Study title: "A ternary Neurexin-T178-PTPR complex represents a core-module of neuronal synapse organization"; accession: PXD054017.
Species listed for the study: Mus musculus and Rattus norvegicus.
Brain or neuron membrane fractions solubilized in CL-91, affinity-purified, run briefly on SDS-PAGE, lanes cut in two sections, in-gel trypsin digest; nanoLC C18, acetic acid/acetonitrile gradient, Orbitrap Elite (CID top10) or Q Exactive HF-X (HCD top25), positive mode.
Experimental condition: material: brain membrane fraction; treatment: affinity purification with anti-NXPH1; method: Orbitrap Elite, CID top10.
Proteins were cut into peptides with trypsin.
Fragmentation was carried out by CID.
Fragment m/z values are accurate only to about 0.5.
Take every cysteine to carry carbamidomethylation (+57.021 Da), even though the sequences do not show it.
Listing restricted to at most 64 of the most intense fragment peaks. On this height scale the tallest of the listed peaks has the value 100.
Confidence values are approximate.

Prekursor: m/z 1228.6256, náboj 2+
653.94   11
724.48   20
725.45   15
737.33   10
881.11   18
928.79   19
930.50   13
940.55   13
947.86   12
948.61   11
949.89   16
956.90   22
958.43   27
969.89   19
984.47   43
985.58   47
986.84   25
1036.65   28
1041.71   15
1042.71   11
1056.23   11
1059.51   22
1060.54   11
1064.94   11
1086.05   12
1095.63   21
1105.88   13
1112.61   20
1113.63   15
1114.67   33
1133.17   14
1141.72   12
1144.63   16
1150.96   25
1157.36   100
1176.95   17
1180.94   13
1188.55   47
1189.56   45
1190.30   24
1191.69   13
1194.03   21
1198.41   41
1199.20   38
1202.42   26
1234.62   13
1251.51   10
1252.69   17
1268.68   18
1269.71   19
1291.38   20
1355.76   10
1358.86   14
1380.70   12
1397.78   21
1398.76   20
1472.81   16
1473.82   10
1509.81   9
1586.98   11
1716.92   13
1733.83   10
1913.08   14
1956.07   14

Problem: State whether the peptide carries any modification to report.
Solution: None to report.

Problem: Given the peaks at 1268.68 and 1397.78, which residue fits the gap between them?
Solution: Difference 129.10, in line with glutamate (E) (residue mass 129.04).

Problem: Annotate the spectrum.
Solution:
m/z 724.48: y7
m/z 881.11: y15^2+
m/z 930.50: b10
m/z 984.47: y9
m/z 1059.51: b11
m/z 1060.54: b11 M+1
m/z 1141.72: b22^2+
m/z 1188.55: b12
m/z 1268.68: y11
m/z 1380.70: y12-NH3
m/z 1397.78: y12
m/z 1398.76: y12 M+1
m/z 1472.81: b14
m/z 1473.82: b14 M+1

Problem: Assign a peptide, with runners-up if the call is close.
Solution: TQGVVGPGPHEEQRPYPQGLPGR 0.99

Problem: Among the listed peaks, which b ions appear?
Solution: b10, b11, b12, b14 and b22.

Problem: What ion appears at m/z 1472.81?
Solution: The peak at m/z 1472.81 is b14: the first 14 residues (TQGVVGPGPHEEQR), charge 1+.

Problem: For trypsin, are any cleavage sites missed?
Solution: None were missed.

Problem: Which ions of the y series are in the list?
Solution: y7, y9, y11, y12 and y15.